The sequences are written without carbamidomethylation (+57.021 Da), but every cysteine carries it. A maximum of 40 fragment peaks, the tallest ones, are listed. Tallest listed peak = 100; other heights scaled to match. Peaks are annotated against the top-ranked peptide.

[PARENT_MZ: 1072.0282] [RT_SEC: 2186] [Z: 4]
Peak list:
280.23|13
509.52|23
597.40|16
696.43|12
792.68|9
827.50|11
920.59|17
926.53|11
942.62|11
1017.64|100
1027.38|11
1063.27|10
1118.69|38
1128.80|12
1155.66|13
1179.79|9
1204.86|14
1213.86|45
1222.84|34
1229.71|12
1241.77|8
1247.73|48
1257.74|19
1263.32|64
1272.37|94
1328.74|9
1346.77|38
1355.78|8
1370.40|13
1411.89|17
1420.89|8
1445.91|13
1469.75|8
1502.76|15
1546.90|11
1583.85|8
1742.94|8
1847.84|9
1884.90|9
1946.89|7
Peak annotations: 1017.64 y9; 1272.37 b24++; 1263.32 y35+++ or b24-H2O++; 1247.73 y11; 1213.86 b23-H2O++; 1346.77 y12; 1118.69 y10; 1222.84 b23++; 509.52 y9++; 1411.89 b27-H2O++; 920.59 y8; 597.40 b6; 1445.91 y13; 1155.66 b11; 1370.40 b26++; 696.43 b7; 1128.80 b21++; 1229.71 y11-H2O or y23-H2O++; 926.53 b9; 1546.90 y14; 827.50 b8; 1328.74 y12-H2O; 1742.94 y16; 1420.89 b27++; 1583.85 b30++; 1355.78 b13; 1469.75 b14
Match: AGMTHVVMVNDEANSPREGMETSVPVTVVETPPMYAVALR, 0.90
Molecular formula: C183H298N50O60S4; Calculated monoisotopic mass: 4284.0687 Da; Matched intensity: 83%; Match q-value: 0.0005; Stretches of unproven order: A1-V6, N10-D11, E12-A13, S15-E21, T22-S23, P25-V26, P33-R40

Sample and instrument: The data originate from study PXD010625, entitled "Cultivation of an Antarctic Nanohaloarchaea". Sample conditions: run type: fraction series; organism: Candidatus Nanohaloarchaeum antarcticus with Halorubrum lacusprofundi (enrichment co-culture); material: cells (whole cell protein extract); extract: SDS-PAGE gel slice, in-gel trypsin digest; fraction: gel slice below 52 kDa. The digestion used trypsin. Analysis was carried out on Orbitrap Fusion Lumos. Fragments were measured at unit resolution, so match them within 0.5 m/z.